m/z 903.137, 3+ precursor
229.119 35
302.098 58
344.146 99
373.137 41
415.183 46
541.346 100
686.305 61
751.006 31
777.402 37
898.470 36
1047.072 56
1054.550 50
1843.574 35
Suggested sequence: IDDAAEALIIEGTGQRPETADLVGPR
Match confidence: 90%
Chemical formula: C115H191N33O42
Matched intensity: 90%
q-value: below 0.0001
Observed mass: 2706.389 Da
Order not shown by the fragments: I1-D2, A5-E6, I10-E11, G12-R16, P17-D21, L22-R26
Fragment annotation: {"229.12": "b2", "302.10": "int(DDA)", "344.15": "b3", "373.14": "int(DDAA)", "415.18": "b4", "541.35": "y5", "686.31": "b7", "777.40": "y15²⁺", "898.47": "y17²⁺", "1047.07": "y20²⁺", "1054.55": "y10"}

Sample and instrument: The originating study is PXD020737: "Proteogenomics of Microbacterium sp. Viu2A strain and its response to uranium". Sample species: Microbacterium sp. Recorded for this sample: strain: Viu2A. Digestion protease: trypsin. The mass spectrometer used for acquisition was Q Exactive HF.